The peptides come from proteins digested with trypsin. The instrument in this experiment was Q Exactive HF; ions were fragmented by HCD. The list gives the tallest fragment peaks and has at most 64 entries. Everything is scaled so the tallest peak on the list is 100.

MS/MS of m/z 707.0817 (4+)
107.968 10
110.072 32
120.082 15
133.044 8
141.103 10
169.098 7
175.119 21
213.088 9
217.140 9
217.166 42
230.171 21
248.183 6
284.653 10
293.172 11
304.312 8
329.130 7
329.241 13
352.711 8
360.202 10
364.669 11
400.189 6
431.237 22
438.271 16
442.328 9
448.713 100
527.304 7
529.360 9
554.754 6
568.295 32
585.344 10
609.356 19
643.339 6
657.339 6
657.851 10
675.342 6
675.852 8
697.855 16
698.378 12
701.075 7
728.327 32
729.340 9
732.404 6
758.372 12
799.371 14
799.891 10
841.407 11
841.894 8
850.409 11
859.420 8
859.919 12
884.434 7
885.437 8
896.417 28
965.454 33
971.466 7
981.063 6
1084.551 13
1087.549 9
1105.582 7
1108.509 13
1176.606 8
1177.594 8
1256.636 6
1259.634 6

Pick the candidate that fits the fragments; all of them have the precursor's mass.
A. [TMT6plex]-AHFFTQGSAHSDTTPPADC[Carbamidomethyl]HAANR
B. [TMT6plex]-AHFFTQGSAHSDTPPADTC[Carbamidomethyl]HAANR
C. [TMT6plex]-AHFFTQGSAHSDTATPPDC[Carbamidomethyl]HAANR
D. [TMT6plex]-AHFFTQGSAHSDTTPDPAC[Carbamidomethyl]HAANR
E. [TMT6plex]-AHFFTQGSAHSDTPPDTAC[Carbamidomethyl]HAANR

Answer: D
Matched b and y ions: 18 for A, 15 for B, 15 for C, 23 for D and 17 for E.

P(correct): 0.99
Interpreted peaks: imm. H 110.07 | imm. F 120.08 | imm. C(cam) 133.04 | PA-CO internal 141.10 | PA internal 169.10 | y1 175.12 | PD internal 213.09 | cleaved tag 230.17 | y5++ 284.65 | b3++ 293.17 | PAC[Carbamidomethyl] internal 329.13 | y3 360.20 | y6++ 364.67 | y7++ 400.19 | y4 431.24 | b2 438.27 | y8++ 448.71 | y10++ 554.75 | y5 568.30 | b3 585.34 | b10++ 657.34 | y6 728.33 | b4 732.40 | b12++ 758.37 | y7 799.37 | b13-H2O++ 799.89 | b14-H2O++ 850.41 | b14++ 859.42 | b14++ iso1 859.92 | y8 896.42 | b16++ 965.45 | b8-H2O 1087.55 | b8 1105.58 | y10 1108.51 | b9 1176.61